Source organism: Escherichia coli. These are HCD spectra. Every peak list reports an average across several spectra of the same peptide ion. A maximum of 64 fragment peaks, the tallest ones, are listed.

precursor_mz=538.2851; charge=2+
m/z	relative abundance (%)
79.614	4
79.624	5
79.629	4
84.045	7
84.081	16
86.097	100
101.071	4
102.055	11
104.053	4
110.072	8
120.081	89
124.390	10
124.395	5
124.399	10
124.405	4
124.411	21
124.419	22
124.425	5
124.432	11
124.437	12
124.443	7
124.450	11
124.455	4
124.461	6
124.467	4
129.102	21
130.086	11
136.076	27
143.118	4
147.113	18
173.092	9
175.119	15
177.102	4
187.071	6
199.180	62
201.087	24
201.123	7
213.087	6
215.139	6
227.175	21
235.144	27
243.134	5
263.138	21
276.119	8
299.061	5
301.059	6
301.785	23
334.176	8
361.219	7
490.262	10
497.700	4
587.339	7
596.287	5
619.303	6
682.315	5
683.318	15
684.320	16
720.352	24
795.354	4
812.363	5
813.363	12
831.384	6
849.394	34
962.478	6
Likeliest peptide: LLETEESVR [99%]
PTMs: none
Molecular formula: C45H78N12O18
Theoretical neutral mass: 1074.5557 Da
Organism: Escherichia coli
Order not shown by the fragments: S7-V8
Fragment annotation:
- y1, 175.119
- y3, 361.219
- y4, 490.262
- y5, 619.303
- y6, 720.352
- y7, 849.394
- y8, 962.478
- b2, 227.175
- y7-H2O, 831.384
- a2, 199.180
- immonium E-H2O, 84.045
- immonium L/I, 86.097
- immonium E, 102.055